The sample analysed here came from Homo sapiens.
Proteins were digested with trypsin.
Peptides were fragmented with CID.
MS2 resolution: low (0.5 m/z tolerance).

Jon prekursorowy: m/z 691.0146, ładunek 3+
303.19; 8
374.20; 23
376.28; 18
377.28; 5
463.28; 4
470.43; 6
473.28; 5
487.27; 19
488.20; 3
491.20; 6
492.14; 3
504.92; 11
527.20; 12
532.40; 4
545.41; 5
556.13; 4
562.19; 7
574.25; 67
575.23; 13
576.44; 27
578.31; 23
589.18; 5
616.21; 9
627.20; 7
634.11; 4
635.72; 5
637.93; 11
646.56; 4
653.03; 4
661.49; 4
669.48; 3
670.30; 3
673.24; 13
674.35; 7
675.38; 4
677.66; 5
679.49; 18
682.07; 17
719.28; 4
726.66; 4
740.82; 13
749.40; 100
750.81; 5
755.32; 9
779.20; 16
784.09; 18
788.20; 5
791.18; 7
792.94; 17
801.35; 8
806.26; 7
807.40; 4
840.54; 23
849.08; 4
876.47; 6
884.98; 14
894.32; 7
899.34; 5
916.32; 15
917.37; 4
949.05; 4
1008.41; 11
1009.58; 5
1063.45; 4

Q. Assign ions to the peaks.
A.
m/z 303.19: y2 +QR
m/z 374.20: y3 +A
m/z 487.27: y4 +L
m/z 574.25: y5 +S
m/z 801.35: y7 +NI
m/z 916.32: y8 +D
m/z 1063.45: y9 +F
m/z 532.40: y9(2+)
m/z 589.18: y10(2+) +N
m/z 545.41: b3 +(tmt)-SID
m/z 616.21: b4 +A
m/z 779.20: b5 +Y
m/z 894.32: b6 +D
m/z 1008.41: b7 +N
m/z 578.31: b8(2+) +F
m/z 635.72: b9(2+) +D
m/z 749.40: b11(2+) +NI
m/z 792.94: b12(2+) +S
m/z 884.98: b14(2+) +LA
m/z 949.05: b15(2+) +Q
m/z 637.93: y11-H2O(2+)
m/z 527.20: b3-H2O
m/z 840.54: b13-H2O(2+)
m/z 488.20: y4 13C
m/z 575.23: y5 13C
m/z 917.37: y8 13C
m/z 1009.58: b7 13C

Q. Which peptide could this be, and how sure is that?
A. (tmt)-SIDAYDNFDNISLAQR (high)

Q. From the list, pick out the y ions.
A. y2, y3, y4, y5, y7, y8, y9 and y10.

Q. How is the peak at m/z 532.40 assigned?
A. m/z: 532.40 | Ion: y9(2+) | Description: the last 9 residues (FDNISLAQR), charge 2+

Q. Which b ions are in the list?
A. b3, b4, b5, b6, b7, b8, b9, b11, b12, b14 and b15.